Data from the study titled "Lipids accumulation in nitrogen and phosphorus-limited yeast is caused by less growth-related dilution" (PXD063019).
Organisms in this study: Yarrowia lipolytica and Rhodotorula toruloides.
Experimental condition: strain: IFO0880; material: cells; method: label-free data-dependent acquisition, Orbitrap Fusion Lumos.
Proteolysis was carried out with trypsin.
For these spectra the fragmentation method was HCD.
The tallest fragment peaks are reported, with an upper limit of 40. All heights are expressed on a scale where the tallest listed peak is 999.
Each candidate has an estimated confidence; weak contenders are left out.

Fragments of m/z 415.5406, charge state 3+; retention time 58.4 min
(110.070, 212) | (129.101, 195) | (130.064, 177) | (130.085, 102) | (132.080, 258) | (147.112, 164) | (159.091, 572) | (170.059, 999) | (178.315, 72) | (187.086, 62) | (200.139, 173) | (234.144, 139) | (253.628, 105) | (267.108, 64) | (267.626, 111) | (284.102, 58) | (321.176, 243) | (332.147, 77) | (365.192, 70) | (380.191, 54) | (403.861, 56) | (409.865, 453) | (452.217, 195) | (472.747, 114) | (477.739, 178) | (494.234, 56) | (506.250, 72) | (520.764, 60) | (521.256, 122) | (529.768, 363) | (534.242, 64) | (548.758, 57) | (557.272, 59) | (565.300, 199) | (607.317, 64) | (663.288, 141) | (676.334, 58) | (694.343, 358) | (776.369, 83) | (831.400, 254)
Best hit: WNLHELMSSK, 99%
Molecular formula: C55H85N15O16S; Theoretical neutral mass: 1243.6019 Da; Explained intensity: 66%; Backbone bonds with an ion: 9 of 9; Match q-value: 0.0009; Order not fixed by the main ion series: none
Fragment matches:
110.07,immonium H
129.10,y1-H2O
130.09,y1-NH3
147.11,y1
159.09,immonium W
234.14,y2
267.11,internal HE
267.63,b4-NH3^2
284.10,b2-NH3
321.18,y3
332.15,b5-NH3^2
365.19,internal NLH
380.19,internal LHE
409.87,precursor-NH3^3
452.22,y4
472.75,y8^2
494.23,internal NLHE
520.76,y9-H2O^2
521.26,y9-NH3^2
529.77,y9^2
534.24,b4-NH3
565.30,y5
663.29,b5-NH3
676.33,y6-H2O
694.34,y6
776.37,b6-NH3
831.40,y7